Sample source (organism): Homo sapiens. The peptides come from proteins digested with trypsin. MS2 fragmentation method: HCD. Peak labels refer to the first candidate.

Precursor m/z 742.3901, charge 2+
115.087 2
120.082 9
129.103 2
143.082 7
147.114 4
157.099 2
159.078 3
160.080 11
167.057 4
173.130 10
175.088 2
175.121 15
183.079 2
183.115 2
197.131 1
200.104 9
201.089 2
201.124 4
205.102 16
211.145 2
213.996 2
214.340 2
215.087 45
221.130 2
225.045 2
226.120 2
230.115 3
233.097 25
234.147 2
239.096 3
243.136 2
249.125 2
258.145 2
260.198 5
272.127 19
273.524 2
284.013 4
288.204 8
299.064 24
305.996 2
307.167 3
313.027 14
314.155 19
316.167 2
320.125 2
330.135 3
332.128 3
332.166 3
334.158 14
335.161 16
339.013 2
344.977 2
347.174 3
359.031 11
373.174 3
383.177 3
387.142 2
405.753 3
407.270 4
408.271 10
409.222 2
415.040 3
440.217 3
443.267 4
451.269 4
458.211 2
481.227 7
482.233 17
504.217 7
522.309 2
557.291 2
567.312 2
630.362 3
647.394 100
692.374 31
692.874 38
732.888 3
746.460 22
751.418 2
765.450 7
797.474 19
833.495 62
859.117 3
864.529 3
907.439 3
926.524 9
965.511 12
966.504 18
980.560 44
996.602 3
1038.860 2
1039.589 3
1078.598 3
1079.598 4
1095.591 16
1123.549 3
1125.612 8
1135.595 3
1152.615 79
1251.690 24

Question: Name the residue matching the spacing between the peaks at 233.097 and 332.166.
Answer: Observed 99.069, residue mass 99.068, matched to valine (V).

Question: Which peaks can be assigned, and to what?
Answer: 175.121 y1 +R, 288.204 y2 +I, 451.269 y3 +Y, 647.394 y5 +PV, 746.460 y6 +V, 833.495 y7 +S, 980.560 y8 +F, 1095.591 y9 +N(deam), 1152.615 y10 +G, 1251.690 y11 +V, 233.097 b2 +MT, 332.166 b3 +V, 504.217 b5 +GN(deam), 630.362 y5-NH3, 1135.595 y10-NH3, 215.087 b2-H2O, 314.155 b3-H2O, 205.102 a2, 129.103 int VG-CO, 157.099 int VG, 173.130 int TV-CO, 183.115 int TV-H2O, 197.131 int VP, 201.124 int TV, 258.145 int TVG, 272.127 int VGN(deam), 320.125 int GN(deam)F, 373.174 int TVGN(deam), 120.082 F immonium

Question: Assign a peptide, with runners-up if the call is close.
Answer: MTVGN(deam)FSVPVYIR
Chance of being right: 0.99

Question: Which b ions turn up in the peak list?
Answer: b2, b3 and b5.